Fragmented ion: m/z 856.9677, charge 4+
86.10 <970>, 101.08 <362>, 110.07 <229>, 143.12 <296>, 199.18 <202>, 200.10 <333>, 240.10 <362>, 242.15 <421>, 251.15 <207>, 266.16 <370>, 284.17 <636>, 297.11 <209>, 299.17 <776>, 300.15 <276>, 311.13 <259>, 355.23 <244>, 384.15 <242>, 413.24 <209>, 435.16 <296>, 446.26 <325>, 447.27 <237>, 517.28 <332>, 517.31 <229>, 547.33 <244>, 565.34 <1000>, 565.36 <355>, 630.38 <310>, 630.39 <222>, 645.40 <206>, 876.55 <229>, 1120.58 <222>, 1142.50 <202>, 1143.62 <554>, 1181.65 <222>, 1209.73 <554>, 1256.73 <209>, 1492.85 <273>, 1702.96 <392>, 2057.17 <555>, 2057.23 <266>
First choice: GIQAQETDLGELIIQLINEHPVHIVVPAIHK
Est. probability: 60%
Measured neutral mass: 3423.842 Da
Labelled peaks:
m/z 284.17: y2
m/z 565.34: y5
m/z 876.55: y8
m/z 1209.73: y11
m/z 1702.96: y15
m/z 2057.23: y18
m/z 299.17: b3
m/z 266.16: y2-H2O
m/z 143.12: a2
m/z 300.15: int LGE
m/z 355.23: int IIQ
m/z 447.27: int PVHI
m/z 645.40: int PVHIVV
m/z 110.07: imm. H

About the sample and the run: Digestion of the proteins employed trypsin.